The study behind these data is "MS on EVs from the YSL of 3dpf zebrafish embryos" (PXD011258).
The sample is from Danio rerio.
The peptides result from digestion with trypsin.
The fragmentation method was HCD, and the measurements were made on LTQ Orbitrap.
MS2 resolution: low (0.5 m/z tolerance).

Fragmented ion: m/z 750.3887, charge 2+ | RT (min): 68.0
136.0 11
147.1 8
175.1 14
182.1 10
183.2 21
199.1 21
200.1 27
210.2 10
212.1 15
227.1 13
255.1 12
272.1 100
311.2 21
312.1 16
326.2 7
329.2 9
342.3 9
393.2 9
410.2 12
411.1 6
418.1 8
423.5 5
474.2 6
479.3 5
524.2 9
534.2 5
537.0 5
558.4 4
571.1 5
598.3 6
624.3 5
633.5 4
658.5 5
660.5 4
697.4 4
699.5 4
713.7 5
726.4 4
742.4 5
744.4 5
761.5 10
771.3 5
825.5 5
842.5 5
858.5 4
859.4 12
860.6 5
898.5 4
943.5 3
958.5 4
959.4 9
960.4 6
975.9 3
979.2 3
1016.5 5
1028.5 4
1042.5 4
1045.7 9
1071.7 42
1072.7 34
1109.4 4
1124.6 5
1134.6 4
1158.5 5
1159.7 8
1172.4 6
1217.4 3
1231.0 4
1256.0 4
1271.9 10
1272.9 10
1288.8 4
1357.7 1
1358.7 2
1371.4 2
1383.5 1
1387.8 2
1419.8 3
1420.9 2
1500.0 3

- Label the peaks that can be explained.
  {"175.1": "y1 +R", "272.1": "y2 +P", "658.5": "y6", "771.3": "y7 +I", "858.5": "y8 +S", "959.4": "y9 +T", "537.0": "y10(2+) +L", "1159.7": "y11 +S", "1288.8": "y12 +E", "212.1": "b2 +NP", "842.5": "b8", "255.1": "y2-NH3", "410.2": "b4-H2O", "524.2": "b5-NH3", "624.3": "b6-H2O", "825.5": "b8-NH3", "960.4": "y9 M+1"}

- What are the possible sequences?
  1. NPESLTSIASIDPR | very high

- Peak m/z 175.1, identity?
  mz=175.1; ion=y1; description=the last residue (R), charge 1+